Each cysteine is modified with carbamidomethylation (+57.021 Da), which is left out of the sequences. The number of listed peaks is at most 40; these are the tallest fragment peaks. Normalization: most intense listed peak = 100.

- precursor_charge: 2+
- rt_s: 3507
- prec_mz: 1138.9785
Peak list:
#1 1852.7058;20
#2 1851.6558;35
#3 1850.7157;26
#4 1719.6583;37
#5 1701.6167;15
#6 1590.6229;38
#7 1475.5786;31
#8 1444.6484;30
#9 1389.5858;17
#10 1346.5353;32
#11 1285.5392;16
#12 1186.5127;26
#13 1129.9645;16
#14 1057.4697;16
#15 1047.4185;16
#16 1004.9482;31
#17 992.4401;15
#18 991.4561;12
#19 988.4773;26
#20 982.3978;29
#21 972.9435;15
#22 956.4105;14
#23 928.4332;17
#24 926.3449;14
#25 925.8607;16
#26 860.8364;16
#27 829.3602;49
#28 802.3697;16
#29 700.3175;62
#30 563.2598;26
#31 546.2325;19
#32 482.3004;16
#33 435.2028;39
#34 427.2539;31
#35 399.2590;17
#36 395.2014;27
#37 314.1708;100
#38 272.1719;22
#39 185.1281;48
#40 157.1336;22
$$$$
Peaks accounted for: 435.2028 [y3 +CQK]; 563.2598 [y4 +Q]; 700.3175 [y5 +H]; 829.3602 [y6 +E]; 928.4332 [y7 +V]; 1057.4697 [y8 +E]; 1186.5127 [y9 +E]; 1346.5353 [y10 +C]; 1475.5786 [y11 +E]; 1590.6229 [y12 +D]; 1719.6583 [y13 +E]; 1850.7157 [y14 +M]; 925.8607 [y14++]; 982.3978 [y15++ +L]; 185.1281 [b2 +LA]; 314.1708 [b3 +E]; 427.2539 [b4 +L]; 802.3697 [b7 +MED]; 546.2325 [y4-NH3]; 157.1336 [a2]; 399.2590 [a4]; 1129.9645 [prec-H2O++]
Matches:
* LAELMEDECEEVEHQCQK (confidence 0.99)
Modified residues: only the fixed ones; Formula: C91H145N25O37S3; Monoisotopic mass: 2275.9395 Da; Precursor error: +1.3 ppm; Share of listed intensity explained: 67%; Bonds covered: 14 of 17; Protein match: HEAT repeat-containing protein 1 (HEATR1, Q9H583); Residues: 2110-2127; Measured neutral mass: 2275.942 Da; Stretches of unproven order: L1-A2, C16-K18

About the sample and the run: This sample is of Homo sapiens origin. Recorded for this sample: strain: LoVo. Ions fragmented via HCD.